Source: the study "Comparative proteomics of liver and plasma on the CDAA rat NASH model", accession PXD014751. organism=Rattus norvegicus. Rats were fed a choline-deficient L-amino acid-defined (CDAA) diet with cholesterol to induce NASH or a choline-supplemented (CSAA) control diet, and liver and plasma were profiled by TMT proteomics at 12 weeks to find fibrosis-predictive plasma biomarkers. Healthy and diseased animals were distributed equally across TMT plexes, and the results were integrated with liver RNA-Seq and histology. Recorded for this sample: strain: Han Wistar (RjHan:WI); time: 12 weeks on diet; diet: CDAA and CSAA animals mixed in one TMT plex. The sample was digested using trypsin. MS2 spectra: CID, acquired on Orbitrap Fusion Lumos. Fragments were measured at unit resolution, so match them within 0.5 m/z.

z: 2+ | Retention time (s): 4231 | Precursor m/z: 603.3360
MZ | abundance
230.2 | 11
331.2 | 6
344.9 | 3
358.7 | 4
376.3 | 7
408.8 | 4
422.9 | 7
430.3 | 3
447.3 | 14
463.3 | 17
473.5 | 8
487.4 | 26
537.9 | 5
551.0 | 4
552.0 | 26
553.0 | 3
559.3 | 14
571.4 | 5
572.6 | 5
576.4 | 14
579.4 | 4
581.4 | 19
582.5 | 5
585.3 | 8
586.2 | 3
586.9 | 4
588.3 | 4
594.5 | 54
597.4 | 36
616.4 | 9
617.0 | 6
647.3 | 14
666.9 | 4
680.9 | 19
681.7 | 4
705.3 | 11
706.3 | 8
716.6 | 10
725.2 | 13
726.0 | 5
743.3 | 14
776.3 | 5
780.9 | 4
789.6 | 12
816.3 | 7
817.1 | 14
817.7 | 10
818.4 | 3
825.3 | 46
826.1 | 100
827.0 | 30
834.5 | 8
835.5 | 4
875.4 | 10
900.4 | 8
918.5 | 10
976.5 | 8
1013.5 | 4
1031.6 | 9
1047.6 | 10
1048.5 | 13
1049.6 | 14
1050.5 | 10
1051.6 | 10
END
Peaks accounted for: y6 = 647.3; y7 +E = 776.3; y8 +V = 875.4; b1 +(tmt)-T = 331.2; b2 +V = 430.3; b3 +E = 559.3; b7 = 918.5; b8 +I = 1031.6; b7-H2O = 900.4; b8-H2O = 1013.5; parent-H2O(2+) = 594.5
Leading candidate: (tmt)-TVENGSTIR (confidence 85%)
PTMs: a TMT 6/10/11-plex tag on the N-terminus
Molecular formula: C47[13C]4H89N14[15N]O18
Matched intensity: 17%
Backbone bonds with an ion: 5 of 8
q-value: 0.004
From protein: Kynurenine/alpha-aminoadipate aminotransferase, mitochondrial (Aadat, Q64602)
Location: 54-62
Neutral mass: 1204.657 Da
Specificity: one end was not made by the enzyme
Residues whose order the peaks leave open: N4-T7